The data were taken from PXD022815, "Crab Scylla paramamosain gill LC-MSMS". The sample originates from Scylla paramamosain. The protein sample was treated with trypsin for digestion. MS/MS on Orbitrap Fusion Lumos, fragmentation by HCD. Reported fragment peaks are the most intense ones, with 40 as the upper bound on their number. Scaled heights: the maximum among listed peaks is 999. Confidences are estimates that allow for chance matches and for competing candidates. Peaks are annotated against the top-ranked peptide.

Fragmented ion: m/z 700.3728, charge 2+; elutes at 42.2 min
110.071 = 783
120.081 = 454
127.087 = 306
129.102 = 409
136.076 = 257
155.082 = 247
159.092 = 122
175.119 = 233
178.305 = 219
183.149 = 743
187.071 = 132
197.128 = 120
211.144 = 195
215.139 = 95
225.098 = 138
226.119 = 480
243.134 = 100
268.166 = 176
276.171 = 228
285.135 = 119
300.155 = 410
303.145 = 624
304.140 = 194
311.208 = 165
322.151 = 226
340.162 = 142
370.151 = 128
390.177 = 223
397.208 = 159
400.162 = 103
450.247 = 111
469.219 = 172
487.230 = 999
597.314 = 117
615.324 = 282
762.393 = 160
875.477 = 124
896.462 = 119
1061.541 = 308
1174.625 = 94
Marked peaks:
* 303.15 = y2+ +HF
* 390.18 = y3+ +S
* 487.23 = y4+ +P
* 615.32 = y5+ +K
* 762.39 = y6+ +F
* 875.48 = y7+ +L
* 1061.54 = y9+ +GE
* 1174.63 = y10+ +L
* 226.12 = b3+ +AGP
* 285.14 = y2-H2O+
* 469.22 = y4-H2O+
* 597.31 = y5-H2O+
* 127.09 = int(GP-CO)
* 155.08 = int(GP)
* 183.15 = int(PL-CO)
* 187.07 = int(GE)
* 211.14 = int(PL)
* 215.14 = int(EL-CO)
* 225.10 = int(SH)
* 243.13 = int(EL)
* 268.17 = int(GPL)
* 276.17 = int(FK)
* 300.16 = int(LGE)
* 304.14 = int(PSH-H2O)
* 322.15 = int(PSH)
* 397.21 = int(PLGE)
* 450.25 = int(KPSH)
* 110.07 = imm(H)
* 120.08 = imm(F)
Interpretation: AGPLGELFKPSHF 99%
Modified residues: none
Molecular formula: C67H98N16O17
Precursor error: +1.0 ppm
Matched intensity: 81%
Cleavages seen: 8 of 12
Protein's organism: Scylla paramamosain
Order taken from the database: A1-P3, G5-E6, H12-F13